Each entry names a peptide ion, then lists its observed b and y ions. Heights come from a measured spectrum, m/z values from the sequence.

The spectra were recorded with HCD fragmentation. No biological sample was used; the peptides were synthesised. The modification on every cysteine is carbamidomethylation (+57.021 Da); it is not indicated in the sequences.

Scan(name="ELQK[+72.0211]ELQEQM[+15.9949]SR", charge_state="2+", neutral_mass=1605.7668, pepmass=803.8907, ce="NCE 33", data=[(175.119, 17.30, "y1"), (243.134, 10.97, "b2"), (262.151, 20.10, "y2"), (371.193, 22.17, "b3"), (409.186, 21.68, "y3"), (454.219, 1.18, "y7^2+"), (537.245, 36.77, "y4"), (571.309, 24.05, "b4"), (618.798, 4.06, "y9^2+"), (666.288, 65.33, "y5"), (682.827, 3.21, "y10^2+"), (700.351, 10.86, "b5"), (739.369, 4.57, "y11^2+"), (794.346, 84.91, "y6"), (813.435, 4.76, "b6"), (907.430, 89.65, "y7"), (941.494, 1.48, "b7"), (1036.473, 100.00, "y8"), (1070.536, 1.82, "b8"), (1236.589, 62.11, "y9"), (1364.647, 13.39, "y10")])

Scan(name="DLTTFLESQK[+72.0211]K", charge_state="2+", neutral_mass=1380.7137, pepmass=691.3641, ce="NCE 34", data=[(147.113, 100.00, "y1"), (229.118, 91.55, "b2"), (330.166, 15.70, "b3"), (347.229, 45.58, "y2"), (562.320, 42.97, "y4"), (618.311, 24.49, "b10^2+"), (804.446, 67.33, "y6"), (951.515, 56.01, "y7"), (1035.499, 28.34, "b9"), (1052.562, 34.55, "y8"), (1153.610, 17.82, "y9")])

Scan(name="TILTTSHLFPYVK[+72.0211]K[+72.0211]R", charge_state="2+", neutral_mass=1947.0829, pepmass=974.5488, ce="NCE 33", data=[(175.119, 15.94, "y1"), (215.139, 41.14, "b2"), (328.223, 7.57, "b3"), (375.235, 4.99, "y2"), (429.271, 4.05, "b4"), (575.351, 9.34, "y3"), (617.350, 2.49, "b6"), (666.377, 2.70, "y9^2+"), (674.420, 5.64, "y4"), (754.409, 13.77, "b7"), (760.417, 5.08, "y11^2+"), (810.941, 3.49, "y12^2+"), (837.483, 6.30, "y5"), (867.483, 16.98, "y13^2+"), (867.493, 16.98, "b8"), (924.025, 2.03, "y14^2+"), (934.536, 100.00, "y6"), (1014.562, 7.21, "b9"), (1081.604, 89.89, "y7"), (1194.688, 57.37, "y8"), (1331.747, 26.61, "y9"), (1418.779, 26.61, "y10"), (1519.827, 16.21, "y11"), (1620.874, 16.97, "y12"), (1733.958, 4.33, "y13")])

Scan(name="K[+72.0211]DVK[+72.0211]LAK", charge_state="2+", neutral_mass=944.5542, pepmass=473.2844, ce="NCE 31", data=[(147.113, 100.00, "y1"), (218.150, 35.96, "y2"), (308.171, 3.76, "b4^2+"), (316.150, 36.79, "b2"), (331.234, 26.81, "y3"), (415.219, 44.29, "b3"), (531.350, 27.88, "y4"), (615.335, 20.90, "b4"), (630.419, 29.57, "y5"), (728.419, 4.46, "b5"), (745.445, 56.79, "y6")])

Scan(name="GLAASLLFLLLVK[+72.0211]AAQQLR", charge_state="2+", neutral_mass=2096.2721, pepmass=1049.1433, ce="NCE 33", data=[(171.113, 23.41, "b2"), (175.119, 80.13, "y1"), (242.150, 48.88, "b3"), (313.187, 100.00, "b4"), (400.219, 22.00, "b5"), (513.303, 50.10, "b6"), (999.624, 26.86, "b10")])

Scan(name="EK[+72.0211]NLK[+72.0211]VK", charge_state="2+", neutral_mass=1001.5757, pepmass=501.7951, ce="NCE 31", data=[(147.113, 56.30, "y1"), (246.181, 47.29, "y2"), (330.166, 11.59, "b2"), (379.208, 1.56, "b5^2+"), (437.274, 5.72, "y6^2+"), (444.209, 6.32, "b3"), (446.297, 79.10, "y3"), (557.293, 3.63, "b4"), (559.381, 29.20, "y4"), (673.424, 100.00, "y5"), (757.409, 1.12, "b5"), (873.540, 5.32, "y6")])

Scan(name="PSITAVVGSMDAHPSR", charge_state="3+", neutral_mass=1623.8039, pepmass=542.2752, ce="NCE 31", data=[(175.119, 69.38, "y1"), (180.106, 0.39, "y3^2+"), (185.092, 97.51, "b2"), (248.635, 6.52, "y4^2+"), (262.151, 10.57, "y2"), (284.154, 39.43, "y5^2+"), (298.176, 46.04, "b3"), (341.667, 8.40, "y6^2+"), (359.204, 98.14, "y3"), (399.224, 21.57, "b4"), (407.187, 19.42, "y7^2+"), (450.703, 9.31, "y8^2+"), (470.261, 25.78, "b5"), (479.214, 58.79, "y9^2+"), (496.263, 66.26, "y4"), (528.748, 52.29, "y10^2+"), (567.300, 44.46, "y5"), (569.329, 21.37, "b6"), (578.282, 14.92, "y11^2+"), (613.801, 17.60, "y12^2+"), (664.325, 24.62, "y13^2+"), (668.398, 3.60, "b7"), (682.327, 34.33, "y6"), (682.337, 34.33, "b14^2+"), (720.867, 21.12, "y14^2+"), (725.419, 1.02, "b8"), (764.383, 14.69, "y15^2+"), (812.451, 3.28, "b9"), (813.367, 18.48, "y7"), (900.399, 26.93, "y8"), (957.421, 100.00, "y9"), (1056.489, 52.44, "y10"), (1155.557, 7.79, "y11"), (1226.595, 9.83, "y12"), (1327.642, 7.68, "y13")])

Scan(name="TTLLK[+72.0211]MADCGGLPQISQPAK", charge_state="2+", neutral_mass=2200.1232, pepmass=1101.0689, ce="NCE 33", data=[(147.113, 17.24, "y1"), (203.103, 9.80, "b2"), (218.150, 7.67, "y2"), (315.203, 52.00, "y3"), (316.187, 21.68, "b3"), (429.271, 11.49, "b4"), (443.261, 9.95, "y4"), (530.293, 23.00, "y5"), (629.387, 12.41, "b5"), (643.377, 11.02, "y6"), (868.489, 100.00, "y8"), (1095.616, 20.40, "y11")])